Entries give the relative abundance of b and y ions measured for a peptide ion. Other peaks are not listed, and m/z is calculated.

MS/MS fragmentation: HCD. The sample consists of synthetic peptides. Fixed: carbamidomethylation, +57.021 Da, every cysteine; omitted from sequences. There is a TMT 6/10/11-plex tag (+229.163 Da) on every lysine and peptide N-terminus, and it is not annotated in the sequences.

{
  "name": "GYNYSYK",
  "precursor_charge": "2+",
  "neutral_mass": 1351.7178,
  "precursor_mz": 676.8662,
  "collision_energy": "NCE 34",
  "data": {"287.192": [560, "b_1"], "376.276": [1000, "y_1"], "450.255": [480, "b_2"], "539.339": [580, "y_2"], "564.298": [710, "b_3"], "626.371": [880, "y_3"], "727.361": [510, "b_4"], "789.434": [500, "y_4"], "814.393": [520, "b_5"], "903.477": [420, "y_5"], "977.457": [300, "b_6"], "1066.541": [180, "y_6"]}
}

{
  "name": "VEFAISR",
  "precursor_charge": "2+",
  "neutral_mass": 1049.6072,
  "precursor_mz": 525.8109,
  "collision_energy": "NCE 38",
  "data": {"175.119": [770, "y_1"], "262.151": [100, "y_2"], "329.239": [250, "b_1"], "375.235": [40, "y_3"], "446.272": [60, "y_4"], "458.281": [350, "b_2"], "593.341": [320, "y_5"], "605.350": [440, "b_3"], "676.387": [1000, "b_4"], "722.383": [290, "y_6"], "789.471": [310, "b_5"], "876.503": [160, "b_6"]}
}

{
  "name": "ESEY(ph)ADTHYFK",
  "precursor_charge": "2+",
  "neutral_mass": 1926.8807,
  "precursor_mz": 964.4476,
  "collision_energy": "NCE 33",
  "data": {"359.213": [750, "b_1"], "376.276": [920, "y_1"], "446.245": [230, "b_2"], "523.344": [860, "y_2"], "575.287": [340, "b_3"], "621.747": [130, "b_8^2"], "677.308": [60, "y_8^2"], "686.407": [750, "y_3"], "703.279": [80, "b_9^2"], "776.813": [70, "b_10^2"], "785.345": [140, "y_10^2"], "818.317": [220, "b_4"], "823.466": [340, "y_4"], "889.354": [150, "b_5"], "1004.381": [1000, "b_6"], "1039.541": [190, "y_6"], "1105.429": [140, "b_7"], "1110.578": [150, "y_7"], "1242.488": [230, "b_8"], "1353.608": [90, "y_8"], "1405.551": [210, "b_9"], "1482.650": [40, "y_9"], "1552.620": [140, "b_10"], "1569.682": [170, "y_10"]}
}

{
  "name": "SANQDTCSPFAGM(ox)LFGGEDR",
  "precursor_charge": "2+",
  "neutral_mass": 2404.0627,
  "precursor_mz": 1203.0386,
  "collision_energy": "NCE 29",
  "data": {"175.119": [545, "y_1"], "290.146": [273, "y_2"], "317.202": [273, "b_1"], "388.239": [182, "b_2"], "502.282": [273, "b_3"], "533.231": [273, "y_5"], "630.341": [182, "b_4"], "680.300": [182, "y_6"], "745.368": [1000, "b_5"], "793.384": [91, "y_7"], "846.415": [182, "b_6"], "1006.446": [273, "b_7"], "1093.478": [364, "b_8"], "1337.599": [182, "b_10"], "1408.636": [91, "b_11"]}
}

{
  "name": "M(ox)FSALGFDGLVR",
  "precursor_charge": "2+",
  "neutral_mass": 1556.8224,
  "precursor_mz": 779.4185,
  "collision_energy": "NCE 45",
  "data": {"175.119": [560, "y_1"], "274.187": [60, "y_2"], "377.206": [40, "b_1"], "387.271": [20, "y_3"], "444.293": [1000, "y_4"], "524.274": [20, "b_2"], "559.320": [30, "y_5"], "611.306": [10, "b_3"], "682.343": [30, "b_4"], "706.388": [10, "y_6"], "763.410": [40, "y_7"], "852.449": [20, "b_6"], "876.494": [20, "y_8"], "947.531": [40, "y_9"], "1034.563": [30, "y_10"], "1181.631": [40, "y_11"]}
}

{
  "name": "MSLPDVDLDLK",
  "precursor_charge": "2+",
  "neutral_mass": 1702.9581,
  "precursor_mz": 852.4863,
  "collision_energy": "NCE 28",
  "data": {"361.211": [350, "b_1"], "376.276": [340, "y_1"], "448.243": [670, "b_2"], "489.360": [1000, "y_2"], "561.327": [810, "b_3"], "572.327": [30, "y_8^2"], "604.387": [150, "y_3"], "628.869": [10, "y_9^2"], "658.380": [20, "b_4"], "717.471": [450, "y_4"], "773.406": [460, "b_5"], "832.498": [160, "y_5"], "872.475": [90, "b_6"], "931.566": [330, "y_6"], "987.502": [370, "b_7"], "1046.593": [60, "y_7"], "1100.586": [60, "b_8"], "1143.646": [850, "y_8"], "1215.613": [440, "b_9"], "1256.730": [90, "y_9"], "1328.697": [80, "b_10"], "1343.762": [190, "y_10"]}
}

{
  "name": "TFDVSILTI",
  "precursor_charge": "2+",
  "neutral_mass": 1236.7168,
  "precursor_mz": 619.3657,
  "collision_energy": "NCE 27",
  "data": {"132.102": [60, "y_1"], "233.150": [740, "y_2"], "346.234": [70, "y_3"], "593.313": [130, "b_3"], "692.382": [140, "b_4"], "779.414": [490, "b_5"], "892.498": [1000, "b_6"], "1005.582": [530, "b_7"], "1106.630": [90, "b_8"]}
}

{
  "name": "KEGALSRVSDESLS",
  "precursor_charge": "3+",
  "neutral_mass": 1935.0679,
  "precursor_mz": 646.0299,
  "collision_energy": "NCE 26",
  "data": {"106.050": [191, "y_1"], "219.134": [333, "y_2"], "294.218": [238, "b_1^2"], "358.739": [619, "b_2^2"], "387.250": [143, "b_3^2"], "422.768": [191, "b_4^2"], "479.310": [95, "b_5^2"], "600.877": [95, "b_7^2"], "751.441": [191, "b_10^2"], "815.962": [333, "b_11^2"], "859.478": [1000, "b_12^2"], "916.020": [238, "b_13^2"], "979.469": [48, "y_9"], "1220.612": [95, "y_12"], "1349.654": [48, "y_13"]}
}

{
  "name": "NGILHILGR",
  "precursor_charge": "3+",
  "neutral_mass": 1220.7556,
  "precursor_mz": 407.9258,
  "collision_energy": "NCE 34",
  "data": {"175.119": [188, "y_1"], "232.140": [115, "y_2"], "298.187": [375, "y_5^2"], "344.213": [83, "b_1"], "345.224": [719, "y_3"], "354.729": [31, "y_6^2"], "382.734": [188, "b_5^2"], "401.235": [635, "b_2"], "439.276": [21, "b_6^2"], "439.782": [21, "y_8^2"], "458.309": [969, "y_4"], "514.319": [1000, "b_3"], "595.367": [396, "y_5"], "627.403": [802, "b_4"], "708.452": [83, "y_6"], "764.462": [31, "b_5"]}
}

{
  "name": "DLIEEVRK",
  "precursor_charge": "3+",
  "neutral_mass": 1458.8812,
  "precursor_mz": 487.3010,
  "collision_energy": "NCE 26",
  "data": {"316.226": [1000, "y_3^2"], "345.197": [40, "b_1"], "376.276": [60, "y_1"], "380.748": [210, "y_4^2"], "458.281": [50, "b_2"], "501.811": [20, "y_6^2"], "542.814": [40, "b_7^2"], "558.353": [100, "y_7^2"], "571.365": [70, "b_3"], "700.408": [160, "b_4"], "829.450": [410, "b_5"], "928.519": [10, "b_6"]}
}

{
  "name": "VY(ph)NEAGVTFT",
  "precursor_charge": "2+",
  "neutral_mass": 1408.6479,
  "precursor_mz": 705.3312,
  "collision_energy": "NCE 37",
  "data": {"267.134": [220, "y_2"], "329.239": [170, "b_1"], "572.268": [120, "b_2"], "686.311": [250, "b_3"], "815.354": [650, "b_4"], "886.391": [540, "b_5"], "943.412": [1000, "b_6"], "1042.481": [230, "b_7"]}
}

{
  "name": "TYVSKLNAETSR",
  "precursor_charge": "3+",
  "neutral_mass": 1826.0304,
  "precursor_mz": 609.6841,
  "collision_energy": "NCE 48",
  "data": {"175.119": [1000, "y_1"], "262.151": [210, "y_2"], "331.218": [750, "b_1"], "339.164": [20, "y_6^2"], "363.199": [470, "y_3"], "492.241": [60, "y_4"], "494.281": [570, "b_2"], "519.323": [320, "b_5^2"], "563.278": [140, "y_5"], "574.335": [20, "y_8^2"], "575.865": [120, "b_6^2"], "593.350": [300, "b_3"], "617.851": [30, "y_9^2"], "632.887": [180, "b_7^2"], "667.385": [30, "y_10^2"], "668.405": [50, "b_8^2"], "677.321": [110, "y_6"], "680.382": [150, "b_4"], "790.405": [100, "y_7"], "1234.695": [40, "y_9"], "1496.827": [30, "y_11"]}
}